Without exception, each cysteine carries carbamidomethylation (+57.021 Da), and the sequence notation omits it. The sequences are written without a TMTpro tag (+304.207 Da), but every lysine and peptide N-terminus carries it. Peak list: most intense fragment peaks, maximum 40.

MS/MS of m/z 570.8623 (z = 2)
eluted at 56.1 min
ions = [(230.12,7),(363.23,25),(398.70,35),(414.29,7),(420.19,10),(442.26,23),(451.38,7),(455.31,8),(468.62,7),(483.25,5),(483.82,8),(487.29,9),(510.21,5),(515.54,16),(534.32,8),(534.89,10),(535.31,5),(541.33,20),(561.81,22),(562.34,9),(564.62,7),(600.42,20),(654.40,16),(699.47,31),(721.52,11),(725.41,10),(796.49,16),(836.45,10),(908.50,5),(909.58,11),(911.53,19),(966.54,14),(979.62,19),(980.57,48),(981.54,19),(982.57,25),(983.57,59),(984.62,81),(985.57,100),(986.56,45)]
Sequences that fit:
* HVLAALGR, 0.99
Molecular formula: C45[13C]7H90N14[15N]2O12
Theoretical neutral mass: 1139.7100 Da
Error: +0.1 ppm
Bond coverage: 7 of 7
Protein: Ferredoxin reductase (KY5_2526c, A0A291Q7Y9)
Species: Streptomyces formicae
Observed mass: 1139.710 Da
Residues whose order the peaks leave open: none
Annotation: b4^2 363.23; b5^2 398.70; a1 414.29; b1 442.26; b6^2 455.31; b7^2 483.82; y5 487.29; b2 541.33; precursor-H2O^2 561.81; y6 600.42; b3 654.40; y7 699.47; b4 725.41; b5 796.49; b6 909.58; b7 966.54

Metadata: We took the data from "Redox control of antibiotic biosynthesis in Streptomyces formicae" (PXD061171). The sample was obtained from Streptomyces formicae. Conditions of this sample: material: whole-cell biomass; medium: SFM agar; time: 5 days growth. The digestion used trypsin. Fragmentation: CID; instrument: Orbitrap Eclipse. The fragment scans are low resolution (about ±0.5 m/z).